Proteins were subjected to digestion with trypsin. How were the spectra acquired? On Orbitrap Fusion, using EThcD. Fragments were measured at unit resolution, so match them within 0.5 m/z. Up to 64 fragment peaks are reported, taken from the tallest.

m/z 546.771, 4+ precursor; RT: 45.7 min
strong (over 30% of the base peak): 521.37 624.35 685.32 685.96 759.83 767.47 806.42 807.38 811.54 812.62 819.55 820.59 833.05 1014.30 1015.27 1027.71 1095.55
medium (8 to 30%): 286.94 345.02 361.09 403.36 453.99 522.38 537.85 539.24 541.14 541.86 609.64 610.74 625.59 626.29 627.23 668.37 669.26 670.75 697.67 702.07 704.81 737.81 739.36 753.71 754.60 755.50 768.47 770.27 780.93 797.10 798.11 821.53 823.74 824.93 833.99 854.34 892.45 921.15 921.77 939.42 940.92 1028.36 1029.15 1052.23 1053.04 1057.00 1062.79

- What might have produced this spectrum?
  1. DKPYFDAEHVIQVSHGWR, 0.98

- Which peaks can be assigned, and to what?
  361.09 y2, 767.47 y13++, 345.02 z2, 539.24 z4, 626.29 z5, 702.07 z12++, 759.83 z13++, 833.05 z14++, 521.37 c4, 668.37 c5, 854.34 c7, 892.45 c15++, 921.15 c16++, 1014.30 c17++